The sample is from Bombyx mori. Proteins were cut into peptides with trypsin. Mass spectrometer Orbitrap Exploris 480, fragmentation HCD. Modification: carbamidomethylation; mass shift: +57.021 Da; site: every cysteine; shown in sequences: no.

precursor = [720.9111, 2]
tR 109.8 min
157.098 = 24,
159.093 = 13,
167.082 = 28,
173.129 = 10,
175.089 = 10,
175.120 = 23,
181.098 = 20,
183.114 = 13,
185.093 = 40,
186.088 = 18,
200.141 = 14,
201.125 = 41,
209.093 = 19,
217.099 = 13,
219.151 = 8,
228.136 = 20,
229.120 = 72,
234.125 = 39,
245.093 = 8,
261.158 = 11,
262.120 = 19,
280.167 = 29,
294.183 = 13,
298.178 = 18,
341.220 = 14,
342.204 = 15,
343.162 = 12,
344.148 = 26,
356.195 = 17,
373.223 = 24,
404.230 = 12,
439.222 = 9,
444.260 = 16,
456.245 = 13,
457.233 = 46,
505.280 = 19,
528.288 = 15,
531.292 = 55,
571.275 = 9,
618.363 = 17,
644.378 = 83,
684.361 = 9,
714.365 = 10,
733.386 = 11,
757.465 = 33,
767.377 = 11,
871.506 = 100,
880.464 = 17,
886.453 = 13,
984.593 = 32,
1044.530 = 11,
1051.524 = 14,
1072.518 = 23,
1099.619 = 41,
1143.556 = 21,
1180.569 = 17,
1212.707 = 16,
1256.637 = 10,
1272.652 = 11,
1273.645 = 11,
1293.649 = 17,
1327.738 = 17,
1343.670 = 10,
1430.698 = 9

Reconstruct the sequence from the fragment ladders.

The neutral mass of the precursor (m/z 720.9111, 2+) is 1439.808 Da.

Start at 19.018 (water plus a proton) and follow the y series from the C-terminus:
y1 175.120: +156.102 = R
y3 373.223: +198.103 = possibly P + T (order not shown)
y4 444.260: +71.037 = A
y5 531.292: +87.032 = S
y6 644.378: +113.086 = L/I
y7 757.465: +113.087 = L/I
y8 871.506: +114.041 = N
y9 984.593: +113.087 = L/I
y10 1099.619: +115.026 = D
y11 1212.707: +113.088 = L/I
y12 1327.738: +115.031 = D
From the final y ion to the full peptide (MH+): 113.08 = L/I

With a proton (1.007) as the starting point, the b ladder from the N-terminus reads:
b2 229.120: +228.113 = possibly D + L/I, or E + V, or M + P (order not shown)
b3 342.204: +113.084 = L/I
b4 457.233: +115.029 = D
b6 684.361: +227.128 = possibly A + R, or L/I + N, or Q + V (order not shown)

These singly charged ions give only part of the sequence: LDLDLNLLSA(198.103 Da)R. Read L as L or I.

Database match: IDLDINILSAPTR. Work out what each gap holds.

198.103: PT, 198.100 by calculation
Calculated mass 1439.798 Da; observed 1439.808 Da.

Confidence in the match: 99%
Assigned peaks: 175.12 is y1+; 200.14 is int. IN-CO; 201.13 is a2+; 228.14 is int. IN; 229.12 is b2+; 341.22 is int. INI; 342.20 is b3+; 343.16 is int. DIN; 344.15 is int. DLD; 356.20 is y3-NH3+; 373.22 is y3+; 439.22 is b4-H2O+; 444.26 is y4+; 456.25 is int. LDIN; 457.23 is b4+; 531.29 is y5+; 644.38 is y6+; 684.36 is b6+; 757.47 is y7+; 871.51 is y8+; 984.59 is y9+; 1099.62 is y10+; 1212.71 is y11+; 1327.74 is y12+